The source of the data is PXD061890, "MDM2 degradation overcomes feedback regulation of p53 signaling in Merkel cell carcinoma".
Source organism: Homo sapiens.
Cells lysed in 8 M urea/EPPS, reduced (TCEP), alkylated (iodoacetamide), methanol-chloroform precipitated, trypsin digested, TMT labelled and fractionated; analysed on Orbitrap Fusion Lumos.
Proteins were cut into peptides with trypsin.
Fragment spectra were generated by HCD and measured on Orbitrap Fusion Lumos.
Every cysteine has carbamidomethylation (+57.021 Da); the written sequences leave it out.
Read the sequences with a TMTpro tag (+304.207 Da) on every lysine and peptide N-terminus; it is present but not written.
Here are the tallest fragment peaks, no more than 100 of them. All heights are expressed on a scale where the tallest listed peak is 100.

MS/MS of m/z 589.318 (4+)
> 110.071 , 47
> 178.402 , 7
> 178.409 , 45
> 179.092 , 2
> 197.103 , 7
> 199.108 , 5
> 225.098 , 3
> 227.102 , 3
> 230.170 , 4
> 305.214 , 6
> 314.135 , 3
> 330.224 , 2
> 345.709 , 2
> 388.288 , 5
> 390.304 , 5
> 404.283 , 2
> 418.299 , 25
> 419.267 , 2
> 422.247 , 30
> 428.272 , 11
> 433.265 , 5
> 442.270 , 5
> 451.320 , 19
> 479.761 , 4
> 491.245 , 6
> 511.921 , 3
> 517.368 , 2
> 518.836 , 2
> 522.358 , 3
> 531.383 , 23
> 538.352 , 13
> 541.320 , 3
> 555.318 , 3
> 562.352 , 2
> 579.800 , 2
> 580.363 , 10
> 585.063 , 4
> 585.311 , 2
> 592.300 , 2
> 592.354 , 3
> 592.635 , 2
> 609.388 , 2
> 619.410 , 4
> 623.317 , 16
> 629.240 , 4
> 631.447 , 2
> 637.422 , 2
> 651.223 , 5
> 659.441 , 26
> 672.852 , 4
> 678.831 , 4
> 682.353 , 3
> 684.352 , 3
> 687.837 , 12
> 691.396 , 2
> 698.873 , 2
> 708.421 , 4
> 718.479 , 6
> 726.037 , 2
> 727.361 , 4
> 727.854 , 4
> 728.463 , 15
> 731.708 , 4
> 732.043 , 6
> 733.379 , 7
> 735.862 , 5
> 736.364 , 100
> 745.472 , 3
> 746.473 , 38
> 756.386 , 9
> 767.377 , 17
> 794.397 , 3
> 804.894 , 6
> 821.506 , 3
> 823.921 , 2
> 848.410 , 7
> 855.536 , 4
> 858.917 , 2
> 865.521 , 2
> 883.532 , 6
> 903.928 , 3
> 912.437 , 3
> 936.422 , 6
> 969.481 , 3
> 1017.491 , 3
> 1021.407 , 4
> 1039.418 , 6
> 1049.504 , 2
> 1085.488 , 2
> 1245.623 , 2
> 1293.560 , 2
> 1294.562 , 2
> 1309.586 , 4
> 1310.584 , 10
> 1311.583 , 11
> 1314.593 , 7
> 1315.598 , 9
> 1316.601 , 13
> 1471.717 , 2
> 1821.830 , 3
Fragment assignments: 110.071 (H immonium); 197.103 (internal SH-CO); 199.108 (internal PE-CO); 225.098 (internal SH); 227.102 (internal PE); 305.214 (tag ion); 314.135 (internal PES); 345.709 (y3-H2O++); 390.304 (a1+); 418.299 (b1+); 433.265 (b5-H2O++); 442.270 (b5++); 451.320 (y1+); 479.761 (y5++); 531.383 (b2+); 555.318 (b7++); 562.352 (y2-H2O+); 579.800 (y7++); 580.363 (y2+); 585.063 (precursor-NH3++++); 585.311 (precursor-NH3++++ M+1); 623.317 (y8++); 631.447 (a3+); 651.223 (internal PESAED(na)); 659.441 (b3+); 678.831 (y9-H2O++); 687.837 (y9++); 691.396 (y3-NH3+); 698.873 (b10++); 708.421 (y3+); 718.479 (a4+); 727.361 (y10-H2O++); 727.854 (y10-NH3++); 728.463 (b4-H2O+); 736.364 (y10++); 746.473 (b4+); 767.377 (b11++); 804.894 (y11++); 821.506 (y4+); 823.921 (b12++); 848.410 (y12++); 855.536 (a5+); 865.521 (b5-H2O+); 883.532 (b5+); 903.928 (y13-NH3++); 912.437 (y13++); 1245.623 (y8+); 1471.717 (y10+)
First choice: LIQSHPESAEDLQEK + a sodium ion in place of a proton (+21.982 Da) (site open)
Estimated probability: 90%
Organism: Homo sapiens; Neutral mass: 2353.243 Da